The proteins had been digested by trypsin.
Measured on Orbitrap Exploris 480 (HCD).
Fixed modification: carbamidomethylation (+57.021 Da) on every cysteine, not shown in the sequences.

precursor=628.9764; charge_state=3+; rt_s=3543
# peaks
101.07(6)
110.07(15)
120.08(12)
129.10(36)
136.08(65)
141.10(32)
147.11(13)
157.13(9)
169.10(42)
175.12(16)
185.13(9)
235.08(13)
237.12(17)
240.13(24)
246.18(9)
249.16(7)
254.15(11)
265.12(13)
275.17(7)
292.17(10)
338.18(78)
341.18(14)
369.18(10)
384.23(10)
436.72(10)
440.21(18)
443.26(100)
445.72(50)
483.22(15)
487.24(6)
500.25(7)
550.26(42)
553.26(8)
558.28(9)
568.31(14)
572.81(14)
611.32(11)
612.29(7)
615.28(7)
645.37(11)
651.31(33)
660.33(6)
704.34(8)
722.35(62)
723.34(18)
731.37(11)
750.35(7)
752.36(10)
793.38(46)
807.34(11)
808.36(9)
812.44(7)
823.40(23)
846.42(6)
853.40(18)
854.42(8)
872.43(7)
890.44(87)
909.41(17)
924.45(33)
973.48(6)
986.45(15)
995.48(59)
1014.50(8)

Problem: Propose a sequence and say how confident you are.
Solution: YTYKPEAAAPAATPDYR (firm, 99%)

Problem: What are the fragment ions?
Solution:
m/z 136.08: imm(Y)
m/z 141.10: int AP-CO
m/z 169.10: int AP
m/z 175.12: y1
m/z 237.12: a2
m/z 240.13: int AAP
m/z 265.12: b2
m/z 292.17: int YK
m/z 338.18: y2
m/z 341.18: int PAAT
m/z 369.18: int PEAA
m/z 436.72: y8-H2O++
m/z 440.21: int PEAAA
m/z 445.72: y8++
m/z 550.26: y4
m/z 553.26: int PAATPD
m/z 651.31: y5
m/z 704.34: y6-H2O
m/z 722.35: y6
m/z 793.38: y7
m/z 853.40: b7
m/z 872.43: y8-H2O
m/z 890.44: y8
m/z 924.45: b8
m/z 995.48: b9
m/z 1014.50: y10-H2O

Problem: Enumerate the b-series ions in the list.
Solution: b2, b7, b8 and b9.

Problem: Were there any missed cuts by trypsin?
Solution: None were missed.

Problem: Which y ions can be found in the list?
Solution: y1, y2, y4, y5, y6, y7 and y8.

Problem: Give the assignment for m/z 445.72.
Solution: m/z 445.72 corresponds to y8++, i.e. the last 8 residues (PAATPDYR), charge 2+.